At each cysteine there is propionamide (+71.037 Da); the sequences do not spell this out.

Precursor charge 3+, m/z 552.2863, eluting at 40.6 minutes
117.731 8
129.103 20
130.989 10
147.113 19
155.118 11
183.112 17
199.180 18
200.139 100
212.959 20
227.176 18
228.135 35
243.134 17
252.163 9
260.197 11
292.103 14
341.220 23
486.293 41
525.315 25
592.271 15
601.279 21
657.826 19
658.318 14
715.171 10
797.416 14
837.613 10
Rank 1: NLLLEQM[Oxidation]SSHPEIK
How sure: 99%
Other candidates: none
Elemental formula: C71H119N19O24S; Calculated monoisotopic mass: 1653.8396 Da; Matched intensity: 71%; Bonds covered: 7 of 13; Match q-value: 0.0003
Ion assignments: 147.113 (y1 +K), 260.197 (y2 +I), 486.293 (y4 +PE), 797.416 (y7 +SSH), 601.279 (y10++ +EQM[Oxidation]), 657.826 (y11++ +L), 228.135 (b2 +NL), 341.220 (b3 +L), 129.103 (y1-H2O), 592.271 (y10-H2O++), 200.139 (a2), 199.180 (internal LL-CO), 227.176 (internal LL), 243.134 (internal LE)

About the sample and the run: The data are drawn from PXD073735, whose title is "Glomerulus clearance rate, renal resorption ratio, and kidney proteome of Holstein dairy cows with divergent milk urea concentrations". Sampled organism(s): Bos taurus. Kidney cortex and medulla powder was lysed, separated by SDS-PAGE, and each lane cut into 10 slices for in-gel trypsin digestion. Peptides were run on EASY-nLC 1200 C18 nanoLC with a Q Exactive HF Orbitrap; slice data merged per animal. Conditions of this sample: strain: German Holstein; material: kidney cortex and medulla; medium: total mixed ration, 15% crude protein. The proteins were cleaved with trypsin. Acquired on Q Exactive HF.